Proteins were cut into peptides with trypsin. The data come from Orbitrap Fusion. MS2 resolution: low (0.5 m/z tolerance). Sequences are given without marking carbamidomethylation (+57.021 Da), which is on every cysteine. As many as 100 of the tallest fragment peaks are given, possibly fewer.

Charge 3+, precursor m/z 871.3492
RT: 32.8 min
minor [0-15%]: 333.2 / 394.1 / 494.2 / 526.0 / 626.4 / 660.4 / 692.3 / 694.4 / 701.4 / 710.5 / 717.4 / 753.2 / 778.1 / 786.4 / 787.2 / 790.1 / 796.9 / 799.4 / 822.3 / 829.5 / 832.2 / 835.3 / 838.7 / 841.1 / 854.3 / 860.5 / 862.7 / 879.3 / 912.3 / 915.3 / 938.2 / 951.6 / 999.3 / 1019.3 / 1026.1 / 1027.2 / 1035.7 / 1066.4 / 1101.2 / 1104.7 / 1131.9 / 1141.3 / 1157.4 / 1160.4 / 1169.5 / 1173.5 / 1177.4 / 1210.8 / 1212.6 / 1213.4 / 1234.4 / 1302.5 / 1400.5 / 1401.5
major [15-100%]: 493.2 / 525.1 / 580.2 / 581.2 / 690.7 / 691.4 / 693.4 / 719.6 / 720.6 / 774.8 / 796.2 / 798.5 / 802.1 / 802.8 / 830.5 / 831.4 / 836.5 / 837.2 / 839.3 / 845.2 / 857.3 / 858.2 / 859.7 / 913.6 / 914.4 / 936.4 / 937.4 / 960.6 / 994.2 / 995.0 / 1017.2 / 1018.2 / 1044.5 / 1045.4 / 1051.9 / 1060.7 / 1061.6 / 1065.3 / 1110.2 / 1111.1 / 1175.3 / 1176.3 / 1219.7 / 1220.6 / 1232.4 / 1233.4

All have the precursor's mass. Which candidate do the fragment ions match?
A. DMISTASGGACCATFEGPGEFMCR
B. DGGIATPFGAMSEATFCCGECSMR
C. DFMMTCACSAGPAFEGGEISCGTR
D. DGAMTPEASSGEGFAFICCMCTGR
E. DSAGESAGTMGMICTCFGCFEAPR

The answer is C. Matched b and y ions per candidate: 4 for A, 3 for B, 26 for C, 4 for D and 3 for E.

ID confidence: confident, 99%
Annotated peaks:
333.2,y3
394.1,b3
493.2,y4
494.2,y4 isotope
525.1,b4
526.0,b4 isotope
580.2,y5
581.2,y5 isotope
690.7,y13²⁺
693.4,y6
694.4,y6 isotope
719.6,y14²⁺
798.5,y16²⁺
822.3,y7
838.7,b15²⁺
857.3,b7
879.3,y8
936.4,y9
937.4,y9 isotope
994.2,y19²⁺
999.3,b8-H2O
1017.2,b8 or b19²⁺
1044.5,y20²⁺
1060.7,b20²⁺
1065.3,y10
1066.4,y10 isotope
1110.2,y21²⁺
1175.3,b10
1176.3,b10 isotope
1212.6,y11
1219.7,b23²⁺
1232.4,b11
1233.4,b11 isotope
1400.5,b13